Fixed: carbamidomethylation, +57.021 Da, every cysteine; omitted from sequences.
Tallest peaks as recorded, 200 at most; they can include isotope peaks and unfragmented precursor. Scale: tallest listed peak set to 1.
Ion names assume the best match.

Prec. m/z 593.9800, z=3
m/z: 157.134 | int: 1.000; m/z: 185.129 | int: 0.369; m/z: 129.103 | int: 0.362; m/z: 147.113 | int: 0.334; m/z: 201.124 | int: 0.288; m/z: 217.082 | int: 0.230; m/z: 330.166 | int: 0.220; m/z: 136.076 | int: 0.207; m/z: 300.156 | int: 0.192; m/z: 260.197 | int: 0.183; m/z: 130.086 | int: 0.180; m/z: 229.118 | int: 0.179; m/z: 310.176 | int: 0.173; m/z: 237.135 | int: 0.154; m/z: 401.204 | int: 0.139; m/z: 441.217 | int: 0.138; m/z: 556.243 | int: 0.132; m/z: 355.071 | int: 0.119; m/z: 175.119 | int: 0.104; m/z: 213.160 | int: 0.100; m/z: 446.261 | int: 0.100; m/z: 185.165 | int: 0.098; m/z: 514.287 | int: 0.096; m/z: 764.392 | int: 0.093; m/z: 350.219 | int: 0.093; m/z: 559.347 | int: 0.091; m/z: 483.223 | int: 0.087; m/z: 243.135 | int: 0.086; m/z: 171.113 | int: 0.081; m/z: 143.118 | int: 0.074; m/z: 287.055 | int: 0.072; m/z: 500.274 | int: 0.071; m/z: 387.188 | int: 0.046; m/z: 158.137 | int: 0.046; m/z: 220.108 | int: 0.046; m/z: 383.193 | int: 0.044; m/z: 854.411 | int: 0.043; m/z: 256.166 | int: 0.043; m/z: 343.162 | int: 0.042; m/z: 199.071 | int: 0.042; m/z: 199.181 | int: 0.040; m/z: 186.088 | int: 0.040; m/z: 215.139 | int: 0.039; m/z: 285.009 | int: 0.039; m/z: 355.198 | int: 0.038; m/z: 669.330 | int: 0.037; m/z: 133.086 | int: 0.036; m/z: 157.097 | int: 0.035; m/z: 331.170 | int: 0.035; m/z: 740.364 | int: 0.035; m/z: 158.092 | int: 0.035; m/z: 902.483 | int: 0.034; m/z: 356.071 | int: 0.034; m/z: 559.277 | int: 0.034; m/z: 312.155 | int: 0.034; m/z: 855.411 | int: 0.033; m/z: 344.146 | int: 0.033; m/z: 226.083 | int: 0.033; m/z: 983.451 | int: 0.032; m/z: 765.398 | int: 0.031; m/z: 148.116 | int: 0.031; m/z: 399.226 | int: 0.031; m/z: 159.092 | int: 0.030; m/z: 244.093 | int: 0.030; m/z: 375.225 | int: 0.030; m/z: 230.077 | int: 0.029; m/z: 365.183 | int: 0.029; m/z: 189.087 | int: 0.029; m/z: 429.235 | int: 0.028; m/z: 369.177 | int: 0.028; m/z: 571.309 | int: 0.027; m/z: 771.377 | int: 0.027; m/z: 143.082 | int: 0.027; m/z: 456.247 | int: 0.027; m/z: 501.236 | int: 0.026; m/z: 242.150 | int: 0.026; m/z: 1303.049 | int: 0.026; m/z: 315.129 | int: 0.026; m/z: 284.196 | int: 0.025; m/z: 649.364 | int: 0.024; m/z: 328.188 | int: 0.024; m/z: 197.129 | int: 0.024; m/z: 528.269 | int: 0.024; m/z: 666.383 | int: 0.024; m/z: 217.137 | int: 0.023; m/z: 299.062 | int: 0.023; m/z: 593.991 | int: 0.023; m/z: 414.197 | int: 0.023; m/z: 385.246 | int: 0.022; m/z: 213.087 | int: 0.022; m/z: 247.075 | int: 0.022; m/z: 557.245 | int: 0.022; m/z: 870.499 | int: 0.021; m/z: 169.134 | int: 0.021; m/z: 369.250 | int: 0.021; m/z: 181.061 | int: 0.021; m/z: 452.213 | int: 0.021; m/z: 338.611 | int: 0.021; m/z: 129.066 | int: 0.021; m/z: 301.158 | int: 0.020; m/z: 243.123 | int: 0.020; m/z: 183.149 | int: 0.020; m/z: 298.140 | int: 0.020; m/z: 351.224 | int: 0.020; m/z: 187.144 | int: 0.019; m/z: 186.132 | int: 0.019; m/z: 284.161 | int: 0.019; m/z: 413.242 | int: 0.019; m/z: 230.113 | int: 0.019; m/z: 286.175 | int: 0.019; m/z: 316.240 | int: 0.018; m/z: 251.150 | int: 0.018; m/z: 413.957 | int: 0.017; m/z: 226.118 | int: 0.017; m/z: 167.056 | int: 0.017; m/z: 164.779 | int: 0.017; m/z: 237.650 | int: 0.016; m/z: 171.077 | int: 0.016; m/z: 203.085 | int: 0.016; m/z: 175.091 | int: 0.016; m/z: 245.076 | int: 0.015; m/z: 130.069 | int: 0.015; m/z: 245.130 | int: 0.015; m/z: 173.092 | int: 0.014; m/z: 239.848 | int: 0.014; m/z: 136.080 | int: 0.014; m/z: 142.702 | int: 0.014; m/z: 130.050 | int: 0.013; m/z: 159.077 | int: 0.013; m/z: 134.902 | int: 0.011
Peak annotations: 147.113 -> y1 +K, 310.176 -> y2 +Y, 441.217 -> y3 +M, 556.243 -> y4 +D, 669.330 -> y5 +L, 740.364 -> y6 +A, 854.411 -> y7 +N, 983.451 -> y8 +E, 185.129 -> b2 +AI, 286.175 -> b3 +T, 401.204 -> b4 +D, 514.287 -> b5 +I, 129.103 -> y1-18, 130.086 -> y1-17, 483.223 -> y8-18^2, 383.193 -> b4-18, 666.383 -> b7-18, 157.134 -> a2, 284.196 -> int(IVA), 300.156 -> int(ALD), 312.155 -> int(ITD-18), 315.129 -> int(ENA), 328.188 -> int(DIV), 330.166 -> int(ITD), 399.226 -> int(DIVA), 413.242 -> int(VALE), 414.197 -> int(NALD), 429.235 -> int(TDIV), 136.076 -> Imm-Y, 148.116 -> y1 13C, 158.137 -> a2 13C, 186.132 -> b2 13C, 301.158 -> int(ALD) 13C, 331.170 -> int(ITD) 13C, 557.245 -> y4 13C, 855.411 -> y7 13C
Assignment: AITDIVALENALDMYK
P(correct): 0.99
Precursor mass error: +3.2 ppm
Matched intensity: 51%
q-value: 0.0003
Taxon: Vibrio anguillarum
Residues whose order the peaks leave open: A1-I2, V6-L8
Probably mixed in: VHIGLEDIDDLIADLK (3+), giving 237.135 -> b2, 260.197 -> y2, 350.219 -> b3, 375.225 -> y3, 446.261 -> y4, 559.347 -> y5, 649.364 -> b6, 764.392 -> b7, 902.483 -> y8

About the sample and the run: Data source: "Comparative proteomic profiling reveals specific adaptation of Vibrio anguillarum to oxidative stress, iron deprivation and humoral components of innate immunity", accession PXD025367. This one is from Vibrio anguillarum. The study examines how the fish pathogen Vibrio anguillarum adapts its proteome to conditions mimicking vibriosis: growth phase, oxidative stress, iron limitation and exposure to salmon serum (complement). Cell pellets and secretomes were profiled by label-free proteomics. Digested with trypsin. Mass spectrometer Q Exactive, fragmentation HCD.